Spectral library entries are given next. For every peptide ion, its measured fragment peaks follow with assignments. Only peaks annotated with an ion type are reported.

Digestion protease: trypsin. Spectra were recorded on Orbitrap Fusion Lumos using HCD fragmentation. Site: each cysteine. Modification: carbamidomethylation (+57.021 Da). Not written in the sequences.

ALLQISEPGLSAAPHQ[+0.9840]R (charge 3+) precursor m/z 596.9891
-----
155.0804 <8> internal PG
157.1325 <30> a2+
175.1178 <17> y1+
185.1273 <32> b2+
189.0855 <5> internal SE-CO
199.0699 <5> internal SE-H2O
214.1537 <13> internal LQ-CO
217.0804 <6> internal SE
242.1485 <48> internal LQ
268.1639 <13> internal PGL
269.6388 <11> y4++
298.2108 <17> b3+
304.1599 <6> y2+
355.1949 <8> internal PGLS
355.2319 <9> internal LLQ
384.1912 <7> y7++
426.2690 <17> b4+
497.2691 <7> internal PGLSAA
508.7650 <9> y10-H2O++
517.7697 <100> y10++
521.2437 <5> y4-NH3+
538.2701 <80> y4+
539.3518 <5> b5+
573.2838 <7> y11-H2O++
609.3064 <34> y5+
680.3433 <39> y6+
737.3715 <6> y14-H2O++
737.8702 <8> y14-NH3++
755.4254 <4> b7+
767.3743 <87> y7+
880.4581 <14> y8+
937.4775 <24> y9+
1034.5302 <86> y10+
1163.5719 <7> y11+
1250.6030 <21> y12+
-----
Chance of being right: 99%